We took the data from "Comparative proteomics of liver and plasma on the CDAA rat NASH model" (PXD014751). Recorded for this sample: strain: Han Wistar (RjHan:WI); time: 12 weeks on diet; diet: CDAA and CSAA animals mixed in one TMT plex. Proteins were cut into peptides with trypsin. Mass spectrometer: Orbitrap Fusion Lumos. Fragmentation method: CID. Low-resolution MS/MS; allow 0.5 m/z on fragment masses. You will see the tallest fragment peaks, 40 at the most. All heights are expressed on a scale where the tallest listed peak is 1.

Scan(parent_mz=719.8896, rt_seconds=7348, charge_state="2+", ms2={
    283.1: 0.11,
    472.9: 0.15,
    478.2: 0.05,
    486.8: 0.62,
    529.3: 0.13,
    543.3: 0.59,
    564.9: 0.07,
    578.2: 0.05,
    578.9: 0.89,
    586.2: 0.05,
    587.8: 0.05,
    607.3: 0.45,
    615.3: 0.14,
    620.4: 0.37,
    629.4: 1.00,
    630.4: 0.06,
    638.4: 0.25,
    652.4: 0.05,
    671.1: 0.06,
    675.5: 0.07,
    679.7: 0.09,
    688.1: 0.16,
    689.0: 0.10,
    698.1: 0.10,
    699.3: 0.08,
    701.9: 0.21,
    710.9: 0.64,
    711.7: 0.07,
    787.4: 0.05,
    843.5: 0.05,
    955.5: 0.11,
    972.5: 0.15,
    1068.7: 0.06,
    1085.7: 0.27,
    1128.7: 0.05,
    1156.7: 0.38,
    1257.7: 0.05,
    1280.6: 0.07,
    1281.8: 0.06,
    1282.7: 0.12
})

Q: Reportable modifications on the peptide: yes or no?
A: Yes, it has a TMT 6/10/11-plex tag on the N-terminus.

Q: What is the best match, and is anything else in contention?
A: (+229.16)-SRLEQEIATY, probability 99%

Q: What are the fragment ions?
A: 283.1 y2, 486.8 b6^2, 543.3 b7^2, 578.2 y5-H2O, 578.9 b8^2, 629.4 b9^2, 710.9 prec-H2O^2, 843.5 b5, 955.5 b6-NH3, 972.5 b6, 1068.7 b7-NH3, 1085.7 b7, 1128.7 a8, 1156.7 b8, 1257.7 b9

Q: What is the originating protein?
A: Keratin, type I cytoskeletal 19 (Krt19, Q63279), residues 374 to 383.